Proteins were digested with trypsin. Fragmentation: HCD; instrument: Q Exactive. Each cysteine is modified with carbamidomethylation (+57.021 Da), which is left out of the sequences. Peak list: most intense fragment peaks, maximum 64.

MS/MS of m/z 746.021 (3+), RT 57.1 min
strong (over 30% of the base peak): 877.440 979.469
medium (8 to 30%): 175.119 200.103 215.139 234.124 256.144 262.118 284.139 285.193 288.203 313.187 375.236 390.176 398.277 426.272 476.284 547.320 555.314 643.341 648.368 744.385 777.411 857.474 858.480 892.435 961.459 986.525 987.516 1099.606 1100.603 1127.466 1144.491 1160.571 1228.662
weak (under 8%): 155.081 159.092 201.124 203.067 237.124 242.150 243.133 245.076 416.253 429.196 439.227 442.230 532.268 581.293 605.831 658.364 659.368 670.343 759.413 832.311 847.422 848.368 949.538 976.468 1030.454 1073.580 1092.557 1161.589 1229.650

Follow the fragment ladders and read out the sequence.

With m/z 746.021 and charge 3+, the precursor has a neutral mass of 2235.041 Da.

Start at 19.018 (water plus a proton) and follow the y series from the C-terminus:
y1 175.119: +156.101 = R
y2 288.203: +113.084 = L/I
y3 375.236: +87.033 = S
y4 476.284: +101.048 = T
y5 547.320: +71.036 = A
y6 648.368: +101.048 = T
y7 777.411: +129.043 = E
y8 892.435: +115.024 = D
y9 979.469: +87.034 = S
y10 1092.557: +113.088 = L/I
Gap from the last y ion to MH+: 1143.49 = a gap, left open

Reading from the N-terminal end, the b series starts at a proton (1.007):
b? 200.103: +199.096 = a gap consistent with A + Q
b? 313.187: +113.084 = L/I
b? 426.272: +113.085 = L/I
b? 555.314: +129.042 = E
b? 670.343: +115.029 = D
b? 1030.454: +360.111 = a gap, left open
b? 1144.491: +114.037 = N

So far the sequence reads <gap 199.096>LLED<gap 360.111>NLSDETATSLR, with masses in place of the unread parts. L is written for L/I.

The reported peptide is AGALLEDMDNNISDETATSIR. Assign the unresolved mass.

- AGA: calculated 199.096, observed 199.096
- MDN: calculated 360.110, observed 360.111
Whole peptide: calculated 2235.033 Da, measured 2235.041.

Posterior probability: 0.99
Identified fragments: {"979.469": "y9", "648.368": "y6", "892.435": "y8", "547.320": "y5", "476.284": "y4", "313.187": "b4", "777.411": "y7", "175.119": "y1", "1144.491": "b11", "200.103": "b3", "285.193": "a4", "961.459": "y9-H2O", "426.272": "b5", "375.236": "y3", "1127.466": "b11-NH3", "215.139": "internal LE-CO", "398.277": "a5", "288.203": "y2", "555.314": "b6", "243.133": "internal LE", "1030.454": "b10", "245.076": "internal ED", "242.150": "internal GAL", "203.067": "internal SD", "201.124": "internal IS", "1092.557": "y10", "670.343": "b7"}